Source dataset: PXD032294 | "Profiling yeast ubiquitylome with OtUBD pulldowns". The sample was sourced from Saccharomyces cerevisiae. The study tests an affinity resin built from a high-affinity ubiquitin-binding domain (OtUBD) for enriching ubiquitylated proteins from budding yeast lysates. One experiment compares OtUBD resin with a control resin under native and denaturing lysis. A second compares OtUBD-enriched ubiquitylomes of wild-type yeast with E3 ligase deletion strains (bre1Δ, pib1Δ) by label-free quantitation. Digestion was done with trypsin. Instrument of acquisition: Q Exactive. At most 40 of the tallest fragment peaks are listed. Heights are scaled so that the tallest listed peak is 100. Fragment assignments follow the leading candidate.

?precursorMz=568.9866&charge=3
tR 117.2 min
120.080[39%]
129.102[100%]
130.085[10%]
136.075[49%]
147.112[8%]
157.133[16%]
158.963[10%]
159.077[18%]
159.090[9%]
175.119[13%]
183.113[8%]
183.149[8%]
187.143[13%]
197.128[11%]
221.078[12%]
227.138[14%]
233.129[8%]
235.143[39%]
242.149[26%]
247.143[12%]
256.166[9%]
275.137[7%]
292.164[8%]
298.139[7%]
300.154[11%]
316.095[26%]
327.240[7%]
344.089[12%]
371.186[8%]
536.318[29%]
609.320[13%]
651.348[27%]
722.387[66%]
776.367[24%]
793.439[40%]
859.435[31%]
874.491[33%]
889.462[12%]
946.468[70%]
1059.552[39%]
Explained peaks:
- y1 +R, 175.119
- y4 +TLF, 536.318
- y5 +D, 651.348
- y6 +A, 722.387
- y7 +H, 859.435
- y8 +S, 946.468
- y9 +I, 1059.552
- b2 +KY, 292.164
- b2-NH3, 275.137
- int(VAA), 242.149
- int(AAI), 256.166
- F immonium, 120.080
- Y immonium, 136.075
What it could be: {"KYVAAIISHADTLFR": "99%"}
Monoisotopic mass: 1703.9359 Da
Error: +1.2 ppm
Matched intensity: 46%
Bond coverage: 8 of 14
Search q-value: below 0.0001
Source protein: Serine/threonine-protein phosphatase T (PPT1, P53043)
Protein positions: 212-226